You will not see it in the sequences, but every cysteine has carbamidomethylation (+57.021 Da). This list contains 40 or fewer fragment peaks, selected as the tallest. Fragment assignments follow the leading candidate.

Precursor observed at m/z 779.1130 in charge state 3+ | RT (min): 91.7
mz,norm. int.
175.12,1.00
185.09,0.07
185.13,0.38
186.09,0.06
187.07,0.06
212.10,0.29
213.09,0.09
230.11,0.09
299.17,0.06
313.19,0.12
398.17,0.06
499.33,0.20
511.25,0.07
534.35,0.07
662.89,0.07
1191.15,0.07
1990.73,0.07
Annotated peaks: y1 (175.12), b2 (185.13), int QT-H2O (212.10), y4 (499.33), b3 (313.19), int QT (230.11), y11++ (662.89), y8++ (534.35), int ANI (299.17), int DA (187.07), int AN (186.09)
Interpretation: AIQTANIALDAADRLWIPVKR (90%)
Modifications: none
Precursor error: -0.0 ppm
Backbone bonds with an ion: 6 of 20
Measured neutral mass: 2334.317 Da
Order not fixed by the main ion series: A1-I2, T4-D10, A11-D13, R14-I17, P18-K20

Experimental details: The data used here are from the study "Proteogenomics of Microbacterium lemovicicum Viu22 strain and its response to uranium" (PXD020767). The specimen is from Microbacterium sp. LEw-1055. Proteolysis was carried out with trypsin. MS used: Q Exactive HF.